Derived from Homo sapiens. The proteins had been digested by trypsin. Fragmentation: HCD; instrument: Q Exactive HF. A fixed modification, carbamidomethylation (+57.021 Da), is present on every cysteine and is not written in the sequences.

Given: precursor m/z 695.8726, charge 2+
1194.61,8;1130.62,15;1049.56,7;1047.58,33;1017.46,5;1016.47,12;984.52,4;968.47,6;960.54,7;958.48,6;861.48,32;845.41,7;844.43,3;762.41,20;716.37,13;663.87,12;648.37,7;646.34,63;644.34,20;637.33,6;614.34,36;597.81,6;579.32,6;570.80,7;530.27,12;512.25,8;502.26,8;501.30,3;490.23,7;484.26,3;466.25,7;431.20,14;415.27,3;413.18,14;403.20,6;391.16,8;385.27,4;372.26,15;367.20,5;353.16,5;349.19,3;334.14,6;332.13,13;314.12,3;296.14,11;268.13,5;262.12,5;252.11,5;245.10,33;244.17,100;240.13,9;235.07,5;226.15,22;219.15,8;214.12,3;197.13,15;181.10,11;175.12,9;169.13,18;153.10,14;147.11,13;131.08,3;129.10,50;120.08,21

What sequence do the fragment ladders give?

The precursor is at m/z 695.8726, its charge is 2+, and its neutral mass is 1389.731 Da.

The y ladder begins at 19.018 (water plus a proton) and is read from the C-terminus:
y1 147.11: +128.09 = K
y2 244.17: +97.06 = P
y3 372.26: +128.09 = K
y4 501.30: +129.04 = E
y5 648.37: +147.07 = F
y6 762.41: +114.04 = N
y7 861.48: +99.07 = V
y8 960.54: +99.06 = V
y9 1047.58: +87.04 = S
y10 1194.61: +147.03 = M(+15.99)
Remainder from the last y ion to MH+: 196.13 = possibly P + V (order not shown)

Here is the b series, read from the N-terminus and starting from a proton (1.007):
b2 197.13: +196.12 = possibly P + V (order not shown)
b4 431.20: +234.07 = possibly M(+15.99) + S (order not shown)
b5 530.27: +99.07 = V

What the steps support is [196.12 Da]M[Oxidation]SVVNFEKPK; they leave the rest open.

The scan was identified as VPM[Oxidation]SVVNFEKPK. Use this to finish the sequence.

196.12 Da is VP, whose residues add up to 196.121.
Peptide mass: 1389.733 Da (calculated).

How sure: 99%
Peak annotations:
m/z 147.11: y1
m/z 244.17: y2
m/z 372.26: y3
m/z 501.30: y4
m/z 648.37: y5
m/z 762.41: y6
m/z 861.48: y7
m/z 960.54: y8
m/z 1047.58: y9
m/z 1194.61: y10
m/z 597.81: y10++
m/z 646.34: y11++
m/z 197.13: b2
m/z 431.20: b4
m/z 530.27: b5
m/z 129.10: y1-H2O
m/z 226.15: y2-H2O
m/z 1130.62: y10-CH4SO
m/z 614.34: y11-CH4SO++
m/z 637.33: y11-H2O++
m/z 367.20: b4-CH4SO
m/z 413.18: b4-H2O
m/z 512.25: b5-H2O
m/z 169.13: a2
m/z 403.20: a4
m/z 663.87: precursor-CH4SO++
m/z 214.12: int VN
m/z 235.07: int M[Oxidation]S
m/z 245.10: int PM[Oxidation]
m/z 262.12: int NF
m/z 314.12: int PM[Oxidation]S-H2O
m/z 332.13: int PM[Oxidation]S
m/z 334.14: int M[Oxidation]SV
m/z 391.16: int NFE
m/z 490.23: int VNFE
m/z 502.26: int FEKP
m/z 120.08: F immonium